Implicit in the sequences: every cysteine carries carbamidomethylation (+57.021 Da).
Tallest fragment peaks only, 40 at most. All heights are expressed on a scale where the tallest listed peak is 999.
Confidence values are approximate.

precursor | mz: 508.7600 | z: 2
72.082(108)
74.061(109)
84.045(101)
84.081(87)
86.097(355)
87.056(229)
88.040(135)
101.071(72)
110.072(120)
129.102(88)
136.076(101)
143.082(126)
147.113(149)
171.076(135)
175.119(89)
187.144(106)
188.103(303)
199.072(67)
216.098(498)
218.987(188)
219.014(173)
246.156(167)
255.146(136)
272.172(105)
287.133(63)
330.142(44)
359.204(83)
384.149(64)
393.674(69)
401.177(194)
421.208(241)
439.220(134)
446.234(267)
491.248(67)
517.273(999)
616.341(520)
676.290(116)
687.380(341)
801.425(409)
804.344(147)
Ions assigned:
  517.273 y5
  616.341 y6
  216.098 b2
  801.425 y8
  687.380 y7
  188.103 a2
  446.234 y4
  87.056 a1
  401.177 b4
  255.146 y2-NH3
  74.061 imm. T
  72.082 imm. V
  272.172 y2
  175.119 y1
  359.204 y3
  199.072 b2-NH3
  384.149 b4-NH3
  287.133 TNA internal
  330.142 b3
Leading candidate: NTNAVASSPR (99%)
Modified residues: none
Elemental formula: C40H69N15O16
Calculated monoisotopic mass: 1015.5047 Da
Precursor mass error: +0.8 ppm
Share of listed intensity explained: 62%
Cleavages seen: 8 of 9
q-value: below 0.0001
Observed mass: 1015.505 Da

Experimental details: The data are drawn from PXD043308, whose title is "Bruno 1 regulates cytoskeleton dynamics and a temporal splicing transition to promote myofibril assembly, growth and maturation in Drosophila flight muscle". The biological material was derived from Drosophila melanogaster. Sample conditions: material: flight muscle. Proteins were proteolysed with trypsin. MS2 spectra: HCD, acquired on Q Exactive HF.